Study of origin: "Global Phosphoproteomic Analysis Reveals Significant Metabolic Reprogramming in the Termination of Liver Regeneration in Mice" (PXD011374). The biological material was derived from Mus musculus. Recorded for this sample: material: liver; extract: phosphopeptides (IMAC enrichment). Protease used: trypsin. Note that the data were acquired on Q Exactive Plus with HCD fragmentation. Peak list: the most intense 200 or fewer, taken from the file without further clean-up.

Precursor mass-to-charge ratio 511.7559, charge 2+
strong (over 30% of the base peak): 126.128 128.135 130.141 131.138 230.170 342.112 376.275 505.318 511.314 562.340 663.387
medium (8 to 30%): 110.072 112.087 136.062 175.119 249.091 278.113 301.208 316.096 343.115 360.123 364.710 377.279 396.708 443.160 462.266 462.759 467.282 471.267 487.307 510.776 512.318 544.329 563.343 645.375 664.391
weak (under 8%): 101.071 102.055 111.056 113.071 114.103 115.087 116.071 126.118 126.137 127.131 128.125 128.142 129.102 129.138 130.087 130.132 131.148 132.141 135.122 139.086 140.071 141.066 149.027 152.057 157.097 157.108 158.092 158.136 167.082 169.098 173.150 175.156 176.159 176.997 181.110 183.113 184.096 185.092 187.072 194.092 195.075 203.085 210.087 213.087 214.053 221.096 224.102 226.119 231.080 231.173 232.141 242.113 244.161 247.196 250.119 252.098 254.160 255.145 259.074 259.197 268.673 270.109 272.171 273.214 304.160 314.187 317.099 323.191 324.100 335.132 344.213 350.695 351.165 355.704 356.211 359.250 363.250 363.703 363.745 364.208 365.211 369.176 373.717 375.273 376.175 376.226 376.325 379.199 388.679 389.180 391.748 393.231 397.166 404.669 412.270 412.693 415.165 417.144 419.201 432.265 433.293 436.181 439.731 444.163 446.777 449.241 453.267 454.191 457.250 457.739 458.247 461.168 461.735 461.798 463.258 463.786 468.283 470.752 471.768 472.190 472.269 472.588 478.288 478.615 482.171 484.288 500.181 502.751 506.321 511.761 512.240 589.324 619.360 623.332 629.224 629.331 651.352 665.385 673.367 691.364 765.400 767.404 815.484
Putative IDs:
  [+42.0106]-MGETGEK[+229.1629] - 0.50
  [+42.0106]-MGETEGK[+229.1629] - 0.25
Neutral mass: 1021.497 Da
Annotation, taking the likeliest candidate:
m/z 376.275: y1
m/z 562.340: y3
m/z 131.138: tag reporter
m/z 128.135: tag reporter
m/z 126.128: tag reporter
m/z 342.112: b3-18
m/z 663.387: y4
m/z 130.141: tag reporter
m/z 230.170: cleaved tag
m/z 505.318: y2
m/z 443.160: b4-18
m/z 563.343: y3 13C
m/z 360.123: b3
m/z 664.391: y4 13C
m/z 377.279: y1 13C
m/z 645.375: y4-18
m/z 487.307: y2-18
m/z 544.329: y3-18
m/z 343.115: b3-18 13C
m/z 506.321: y2 13C
m/z 127.131: tag reporter
m/z 231.080: b2
m/z 500.181: b5-18
m/z 461.168: b4
m/z 102.055: immonium E
m/z 129.138: tag reporter
m/z 128.125: tag reporter
m/z 203.085: a2
m/z 132.141: tag reporter 13C
m/z 502.751: precursor-18^2+
m/z 444.163: b4-18 13C
m/z 131.148: tag reporter
m/z 629.224: b6-18
m/z 323.191: y4-18^2+
m/z 126.118: tag reporter
m/z 231.173: cleaved tag 13C
m/z 359.250: y1-17
m/z 128.142: tag reporter
m/z 187.072: internal GE
m/z 130.132: tag reporter